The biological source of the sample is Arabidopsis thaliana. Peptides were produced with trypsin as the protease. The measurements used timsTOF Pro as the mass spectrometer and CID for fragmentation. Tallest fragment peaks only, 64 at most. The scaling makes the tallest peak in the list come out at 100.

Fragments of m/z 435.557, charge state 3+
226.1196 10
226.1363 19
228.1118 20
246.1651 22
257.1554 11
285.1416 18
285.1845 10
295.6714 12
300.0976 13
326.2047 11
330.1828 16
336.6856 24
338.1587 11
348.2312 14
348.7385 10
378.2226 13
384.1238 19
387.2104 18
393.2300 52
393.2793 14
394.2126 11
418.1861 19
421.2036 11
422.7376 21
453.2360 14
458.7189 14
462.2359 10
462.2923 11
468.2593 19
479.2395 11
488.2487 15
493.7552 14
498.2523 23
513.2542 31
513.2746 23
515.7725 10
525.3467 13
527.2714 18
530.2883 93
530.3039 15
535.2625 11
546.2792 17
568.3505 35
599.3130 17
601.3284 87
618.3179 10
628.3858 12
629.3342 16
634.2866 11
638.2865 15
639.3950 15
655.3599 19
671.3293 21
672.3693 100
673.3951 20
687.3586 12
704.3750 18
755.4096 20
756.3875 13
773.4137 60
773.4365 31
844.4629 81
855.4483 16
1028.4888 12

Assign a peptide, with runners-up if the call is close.
SKNMATAAHFAR
Est. probability: 0.99
Other possibilities: none found

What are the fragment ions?
mz,ion
672.3693,y6
530.2883,y4
601.3284,y5
844.4629,y8
773.4137,y7
393.2300,y3
513.2542,y4-NH3
336.6856,y6++
755.4096,y7-H2O
387.2104,y7++
330.1828,b3
488.2487,y9++
756.3875,y7-NH3
479.2395,y9-H2O++

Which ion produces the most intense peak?
m/z 672.3693 is due to y6, that is, the last 6 residues (AAHFAR), charge 1+.

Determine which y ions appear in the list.
y3, y4, y5, y6, y7, y8 and y9.

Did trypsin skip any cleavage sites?
The count is 1, after K2.

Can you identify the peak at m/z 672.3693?
Peak m/z 672.3693 -> y6: the last 6 residues (AAHFAR), charge 1+.